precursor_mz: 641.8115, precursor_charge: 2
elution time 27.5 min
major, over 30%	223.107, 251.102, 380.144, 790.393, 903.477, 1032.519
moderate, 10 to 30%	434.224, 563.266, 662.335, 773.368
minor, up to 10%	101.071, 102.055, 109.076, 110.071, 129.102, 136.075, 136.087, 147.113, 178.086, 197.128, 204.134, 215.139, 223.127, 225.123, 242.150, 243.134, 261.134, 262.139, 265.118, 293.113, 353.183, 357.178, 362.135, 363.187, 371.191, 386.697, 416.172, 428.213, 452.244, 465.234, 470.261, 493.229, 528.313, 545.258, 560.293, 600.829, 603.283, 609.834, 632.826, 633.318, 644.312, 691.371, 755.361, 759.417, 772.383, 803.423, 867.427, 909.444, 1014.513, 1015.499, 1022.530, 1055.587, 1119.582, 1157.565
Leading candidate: SYEIQVEATDK
Match probability: 0.99
Mods: none; Formula: C55H87N13O22; Calculated mass: 1281.6089 Da; Precursor error: -0.3 ppm; Bonds covered: 9 of 10; Measured neutral mass: 1281.608 Da; Order taken from the database: S1-Y2
Identified fragments: Q immonium (101.071), E immonium (102.055), y1-H2O (129.102), Y immonium (136.075), y1 (147.113), internal-EI-CO (215.139), a2 (223.107), internal-EI-H2O (225.123), internal-IQ (242.150), internal-EI (243.134), b2 (251.102), y2 (262.139), internal-YE-CO (265.118), internal-YE (293.113), internal-EIQ-H2O (353.183), internal-QVE (357.178), b3-H2O (362.135), y3 (363.187), internal-EIQ (371.191), b3 (380.144), y7-H2O++ (386.697), internal-QVEA (428.213), y4 (434.224), y8++ (452.244), a4 (465.234), internal-EIQV (470.261), b4 (493.229), y5-H2O (545.258), y5 (563.266), y6 (662.335), y7-H2O (772.383), y7-NH3 (773.368), y7 (790.393), y8 (903.477), y9-H2O (1014.513), y9-NH3 (1015.499), y9 (1032.519)

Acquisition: Recorded for this sample: run type: standard; material: synthetic tryptic peptide pool. Measured on Orbitrap Fusion ETD (HCD). No biological sample was used; the peptides were synthesised.